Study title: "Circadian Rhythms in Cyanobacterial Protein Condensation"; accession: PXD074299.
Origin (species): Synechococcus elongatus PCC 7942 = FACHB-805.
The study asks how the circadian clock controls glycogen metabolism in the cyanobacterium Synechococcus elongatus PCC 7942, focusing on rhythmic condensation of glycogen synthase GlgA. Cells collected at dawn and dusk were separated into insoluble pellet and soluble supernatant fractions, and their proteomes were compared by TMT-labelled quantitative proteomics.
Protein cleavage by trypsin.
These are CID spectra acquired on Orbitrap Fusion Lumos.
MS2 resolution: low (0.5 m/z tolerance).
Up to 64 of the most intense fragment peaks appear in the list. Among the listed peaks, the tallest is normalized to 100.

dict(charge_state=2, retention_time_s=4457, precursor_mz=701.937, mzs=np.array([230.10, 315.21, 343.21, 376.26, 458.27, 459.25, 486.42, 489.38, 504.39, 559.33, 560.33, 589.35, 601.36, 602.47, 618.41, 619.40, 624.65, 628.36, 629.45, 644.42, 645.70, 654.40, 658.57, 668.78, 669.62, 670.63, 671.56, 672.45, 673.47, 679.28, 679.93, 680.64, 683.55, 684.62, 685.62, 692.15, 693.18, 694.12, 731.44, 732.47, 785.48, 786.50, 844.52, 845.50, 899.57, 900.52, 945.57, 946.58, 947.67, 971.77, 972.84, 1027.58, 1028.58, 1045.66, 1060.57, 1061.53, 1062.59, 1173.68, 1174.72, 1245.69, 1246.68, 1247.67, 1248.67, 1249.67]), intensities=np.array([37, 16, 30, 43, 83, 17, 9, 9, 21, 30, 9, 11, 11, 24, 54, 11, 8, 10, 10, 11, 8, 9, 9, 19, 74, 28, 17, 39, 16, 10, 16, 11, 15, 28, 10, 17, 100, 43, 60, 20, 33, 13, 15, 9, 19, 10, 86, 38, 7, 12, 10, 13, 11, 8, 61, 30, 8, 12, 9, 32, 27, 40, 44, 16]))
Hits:
  [+229.1629]-IDTILNQK[+229.1629], 99%
Mods: a TMT 6/10/11-plex tag on the N-terminus and a TMT 6/10/11-plex tag on K8
Theoretical neutral mass: 1401.8597 Da
Matched intensity: 58%
Bonds covered: 7 of 7
Measured neutral mass: 1401.859 Da
Interpreted peaks: y1+ (376.26) | y2+ (504.39) | y3+ (618.41) | y4+ (731.44) | y5+ (844.52) | y6+ (945.57) | y7+ (1060.57) | b1+ (343.21) | b2+ (458.27) | b3+ (559.33) | b4+ (672.45) | b5+ (785.48) | b6+ (899.57) | b7+ (1027.58) | y3-NH3+ (601.36) | b4-H2O+ (654.40) | a1+ (315.21) | a4+ (644.42) | precursor-H2O++ (693.18) | b2+ isotope (459.25) | b3+ isotope (560.33) | y3+ isotope (619.40) | b4+ isotope (673.47) | y4+ isotope (732.47) | b5+ isotope (786.50) | y5+ isotope (845.50) | b6+ isotope (900.52) | y6+ isotope (946.58) | y7+ isotope (1061.53)